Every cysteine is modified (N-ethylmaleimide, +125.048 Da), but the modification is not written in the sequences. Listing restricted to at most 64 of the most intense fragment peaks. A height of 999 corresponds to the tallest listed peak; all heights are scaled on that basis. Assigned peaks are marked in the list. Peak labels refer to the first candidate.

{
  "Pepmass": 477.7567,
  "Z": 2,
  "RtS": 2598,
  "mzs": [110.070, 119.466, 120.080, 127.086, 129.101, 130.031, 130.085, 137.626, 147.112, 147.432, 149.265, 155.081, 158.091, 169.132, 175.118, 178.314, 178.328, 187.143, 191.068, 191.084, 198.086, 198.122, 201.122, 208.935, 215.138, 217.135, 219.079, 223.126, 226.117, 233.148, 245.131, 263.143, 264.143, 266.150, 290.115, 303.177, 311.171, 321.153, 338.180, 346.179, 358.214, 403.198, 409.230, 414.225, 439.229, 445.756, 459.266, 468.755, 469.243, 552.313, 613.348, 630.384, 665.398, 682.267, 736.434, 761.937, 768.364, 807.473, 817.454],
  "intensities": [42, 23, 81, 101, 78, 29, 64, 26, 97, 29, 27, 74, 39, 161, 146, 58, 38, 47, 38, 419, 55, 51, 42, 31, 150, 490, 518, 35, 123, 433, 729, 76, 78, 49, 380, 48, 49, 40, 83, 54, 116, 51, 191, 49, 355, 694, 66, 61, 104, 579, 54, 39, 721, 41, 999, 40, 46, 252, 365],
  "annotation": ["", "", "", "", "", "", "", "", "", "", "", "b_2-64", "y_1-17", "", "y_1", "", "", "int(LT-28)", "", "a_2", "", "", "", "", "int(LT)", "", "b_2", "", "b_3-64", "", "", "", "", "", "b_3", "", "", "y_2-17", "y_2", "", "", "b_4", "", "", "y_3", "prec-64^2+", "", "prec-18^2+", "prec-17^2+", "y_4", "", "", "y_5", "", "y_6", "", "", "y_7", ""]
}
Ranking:
1) M(+15.99)AALLTYR (prob. 0.99)
Modifications: oxidation on M1
Chemical formula: C42H71N11O12S
Bond coverage: 7 of 7
Measured neutral mass: 953.499 Da

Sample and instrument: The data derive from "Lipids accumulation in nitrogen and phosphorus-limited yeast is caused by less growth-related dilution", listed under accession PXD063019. The study's record names Yarrowia lipolytica and Rhodotorula toruloides. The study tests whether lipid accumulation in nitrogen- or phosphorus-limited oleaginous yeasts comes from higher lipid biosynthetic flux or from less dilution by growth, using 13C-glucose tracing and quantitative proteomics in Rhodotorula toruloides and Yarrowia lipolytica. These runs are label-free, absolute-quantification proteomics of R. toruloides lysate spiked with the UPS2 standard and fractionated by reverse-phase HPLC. Experimental condition: strain: IFO0880; material: cells; method: label-free data-dependent acquisition, Orbitrap Fusion Lumos. Protease for the digest: trypsin. Fragmented by HCD.